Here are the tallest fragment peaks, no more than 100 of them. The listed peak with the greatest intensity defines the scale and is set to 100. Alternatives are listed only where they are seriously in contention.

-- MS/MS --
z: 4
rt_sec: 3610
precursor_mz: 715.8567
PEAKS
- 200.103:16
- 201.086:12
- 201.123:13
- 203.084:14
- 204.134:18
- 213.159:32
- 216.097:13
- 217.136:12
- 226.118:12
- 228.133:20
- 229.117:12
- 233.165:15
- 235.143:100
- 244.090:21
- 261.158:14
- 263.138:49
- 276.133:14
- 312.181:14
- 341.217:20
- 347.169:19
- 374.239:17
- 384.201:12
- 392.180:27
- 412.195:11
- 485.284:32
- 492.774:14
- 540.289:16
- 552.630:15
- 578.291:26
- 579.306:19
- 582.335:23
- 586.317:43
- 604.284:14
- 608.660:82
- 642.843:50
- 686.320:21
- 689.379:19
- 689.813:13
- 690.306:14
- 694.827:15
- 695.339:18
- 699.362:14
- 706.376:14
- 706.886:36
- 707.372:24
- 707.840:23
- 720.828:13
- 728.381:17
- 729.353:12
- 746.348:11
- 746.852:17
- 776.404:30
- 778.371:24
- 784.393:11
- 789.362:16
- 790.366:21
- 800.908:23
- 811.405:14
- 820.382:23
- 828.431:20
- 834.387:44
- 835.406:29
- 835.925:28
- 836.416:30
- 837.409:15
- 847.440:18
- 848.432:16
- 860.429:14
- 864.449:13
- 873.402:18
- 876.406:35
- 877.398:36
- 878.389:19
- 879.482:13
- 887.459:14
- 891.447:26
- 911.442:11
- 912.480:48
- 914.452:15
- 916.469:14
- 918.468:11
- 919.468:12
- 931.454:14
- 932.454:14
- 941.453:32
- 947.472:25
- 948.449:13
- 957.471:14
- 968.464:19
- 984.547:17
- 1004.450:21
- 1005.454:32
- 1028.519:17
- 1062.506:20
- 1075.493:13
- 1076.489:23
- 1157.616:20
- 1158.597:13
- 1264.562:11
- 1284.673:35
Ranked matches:
1. MAAERGAFIDQSQSLNIHIAEPNYGK: 90%
Modified residues: none | Calculated monoisotopic mass: 2859.3974 Da | Taxon: Homo sapiens | Precursor neutral mass: 2859.398 Da | Order not fixed by the main ion series: M1-A2, A3-F8, S12-Q13, L15-I17, A20-E21, P22-Y24, G25-K26
Ions assigned:
b2	203.084
y2	204.134
y5	578.291
y6-NH3	690.306
y13++	728.381
b14++	746.852
y7	778.371
b8	834.387
y15++	835.925
y8	891.447
b9	947.472
y17++	957.471
y9	1028.519
b10	1062.506
Likely co-fragmented peptide: YVELFLNSTAGASGGAYEHR/3 at m/z 714.68, with b2 263.138, b3 392.180, y4 604.284, y7 789.362, y10 1004.450, y11 1075.493

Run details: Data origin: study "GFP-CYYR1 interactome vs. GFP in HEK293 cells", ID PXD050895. The material is from Homo sapiens. Experimental condition: strain: HEK293; material: cell lysate; extract: GFP-Trap affinity pull-down. Proteins were cut into peptides with trypsin. MS/MS on Q Exactive HF-X, fragmentation by HCD.